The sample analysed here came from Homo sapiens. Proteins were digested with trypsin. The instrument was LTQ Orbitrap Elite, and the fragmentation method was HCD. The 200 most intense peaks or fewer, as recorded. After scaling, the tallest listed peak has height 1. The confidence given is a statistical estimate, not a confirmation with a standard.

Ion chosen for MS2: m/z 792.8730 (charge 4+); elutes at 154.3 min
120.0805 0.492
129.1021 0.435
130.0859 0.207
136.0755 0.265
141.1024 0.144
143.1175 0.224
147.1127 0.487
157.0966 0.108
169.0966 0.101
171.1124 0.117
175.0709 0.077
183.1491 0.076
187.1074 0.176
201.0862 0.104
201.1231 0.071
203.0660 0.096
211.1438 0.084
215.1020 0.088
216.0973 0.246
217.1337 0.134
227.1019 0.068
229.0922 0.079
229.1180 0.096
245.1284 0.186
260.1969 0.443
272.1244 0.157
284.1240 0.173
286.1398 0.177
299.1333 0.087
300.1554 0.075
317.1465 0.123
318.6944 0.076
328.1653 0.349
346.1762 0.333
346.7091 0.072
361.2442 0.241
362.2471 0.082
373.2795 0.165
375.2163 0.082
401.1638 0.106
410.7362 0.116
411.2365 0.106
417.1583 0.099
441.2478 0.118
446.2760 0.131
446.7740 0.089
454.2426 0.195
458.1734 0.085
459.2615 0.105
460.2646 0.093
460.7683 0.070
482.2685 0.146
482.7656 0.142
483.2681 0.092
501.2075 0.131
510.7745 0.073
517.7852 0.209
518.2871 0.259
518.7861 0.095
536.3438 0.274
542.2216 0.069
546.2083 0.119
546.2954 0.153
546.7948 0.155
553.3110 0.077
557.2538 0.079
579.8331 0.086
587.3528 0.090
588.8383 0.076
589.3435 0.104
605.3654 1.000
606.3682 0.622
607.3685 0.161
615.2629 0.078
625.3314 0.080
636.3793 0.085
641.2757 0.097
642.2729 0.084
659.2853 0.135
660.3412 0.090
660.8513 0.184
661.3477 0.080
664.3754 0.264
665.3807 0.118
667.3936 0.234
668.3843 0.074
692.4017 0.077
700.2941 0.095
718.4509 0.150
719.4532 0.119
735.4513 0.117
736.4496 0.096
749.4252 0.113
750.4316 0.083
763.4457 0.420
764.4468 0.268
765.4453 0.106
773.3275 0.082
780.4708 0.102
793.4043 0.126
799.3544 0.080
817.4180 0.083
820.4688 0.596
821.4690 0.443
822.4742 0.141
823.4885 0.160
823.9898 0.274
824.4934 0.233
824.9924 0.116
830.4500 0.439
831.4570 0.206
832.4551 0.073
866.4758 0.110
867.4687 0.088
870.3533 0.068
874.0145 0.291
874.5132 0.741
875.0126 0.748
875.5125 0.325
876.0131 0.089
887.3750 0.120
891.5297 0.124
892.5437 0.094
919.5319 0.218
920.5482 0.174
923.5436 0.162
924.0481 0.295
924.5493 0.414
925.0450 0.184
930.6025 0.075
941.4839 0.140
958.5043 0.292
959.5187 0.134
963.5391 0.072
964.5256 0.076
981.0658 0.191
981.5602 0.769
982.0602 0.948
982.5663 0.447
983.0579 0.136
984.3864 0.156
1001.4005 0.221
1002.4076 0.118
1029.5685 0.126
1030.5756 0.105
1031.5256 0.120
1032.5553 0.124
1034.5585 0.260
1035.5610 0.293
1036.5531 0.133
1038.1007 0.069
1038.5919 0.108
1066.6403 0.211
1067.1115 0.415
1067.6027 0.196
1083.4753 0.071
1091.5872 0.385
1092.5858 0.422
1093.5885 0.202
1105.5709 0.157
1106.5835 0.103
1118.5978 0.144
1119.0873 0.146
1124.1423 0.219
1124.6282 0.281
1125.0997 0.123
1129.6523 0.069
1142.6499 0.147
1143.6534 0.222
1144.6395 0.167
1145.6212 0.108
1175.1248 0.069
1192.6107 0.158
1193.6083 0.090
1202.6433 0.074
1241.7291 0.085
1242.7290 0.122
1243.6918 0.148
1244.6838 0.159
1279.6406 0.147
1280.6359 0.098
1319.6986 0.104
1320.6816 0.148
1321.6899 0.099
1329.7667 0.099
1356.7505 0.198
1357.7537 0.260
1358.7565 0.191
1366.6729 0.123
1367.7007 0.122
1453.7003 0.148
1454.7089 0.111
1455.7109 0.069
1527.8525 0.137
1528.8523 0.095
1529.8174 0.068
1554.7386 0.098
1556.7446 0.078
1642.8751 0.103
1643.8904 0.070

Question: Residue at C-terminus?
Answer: Lysine, written K.

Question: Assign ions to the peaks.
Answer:
147.11,y1
260.20,y2
373.28,y3
536.34,y4
667.39,y5
830.45,y6
958.50,y7
1105.57,y8
1192.61,y9
1279.64,y10
1366.67,y11
1453.70,y12
1554.74,y13
203.07,b2
417.16,b4
546.21,b5
659.29,b6
773.33,b7
887.38,b8
129.10,y1-H2O
130.09,y1-NH3
941.48,y7-NH3
284.12,b3-H2O
641.28,b6-H2O
870.35,b8-NH3
984.39,b9-NH3
1083.48,b10-NH3
175.07,a2
299.13,internal SQT-H2O
300.16,internal VEA
317.15,internal SQT
458.17,internal YMY
120.08,immonium F
136.08,immonium Y
831.46,y6 isotope
832.46,y6 2nd isotope
1106.58,y8 isotope
1193.61,y9 isotope
1280.64,y10 isotope
1454.71,y12 isotope
1455.71,y12 2nd isotope

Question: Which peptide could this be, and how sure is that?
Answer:
- N[Deamidated]SVDELNNNVEAVSQTSSSSFQYMYLLK (prob. 0.90)

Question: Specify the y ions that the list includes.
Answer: y1, y2, y3, y4, y5, y6, y7, y8, y9, y10, y11, y12 and y13.